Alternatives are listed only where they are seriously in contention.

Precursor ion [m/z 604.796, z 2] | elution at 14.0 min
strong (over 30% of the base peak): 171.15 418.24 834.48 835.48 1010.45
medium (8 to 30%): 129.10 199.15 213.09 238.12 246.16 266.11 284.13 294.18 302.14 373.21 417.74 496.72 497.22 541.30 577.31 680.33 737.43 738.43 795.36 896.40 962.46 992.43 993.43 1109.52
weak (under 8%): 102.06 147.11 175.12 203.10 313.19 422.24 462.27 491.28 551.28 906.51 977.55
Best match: VVNTDEEQFK (confidence 99%)
PTMs: none
Formula: C52H81N13O20
Monoisotopic mass: 1207.5721 Da
Share of listed intensity explained: 47%
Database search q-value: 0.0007
Neutral mass: 1207.577 Da
Order not fixed by the main ion series: none
Fragment annotation: 102.06 imm. E, 129.10 y1-H2O, 147.11 y1, 171.15 a2, 199.15 b2, 294.18 y2, 313.19 b3, 422.24 y3, 496.72 y8-H2O^2+, 497.22 y8-NH3^2+, 551.28 y4, 680.33 y5, 795.36 y6, 896.40 y7, 992.43 y8-H2O, 993.43 y8-NH3, 1010.45 y8, 1109.52 y9

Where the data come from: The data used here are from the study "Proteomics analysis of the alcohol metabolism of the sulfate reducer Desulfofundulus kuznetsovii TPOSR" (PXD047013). In terms of species, the sample is from Desulfofundulus sp. TPOSR. Experimental condition: strain: TPOSR (DSM 110707); genome: GCF_011393055.1; material: cells; treatment: methanol (20 mM) as electron donor; time: mid-exponential phase. The digestion used trypsin. MS instrument: Orbitrap Exploris 480 | fragmentation: HCD.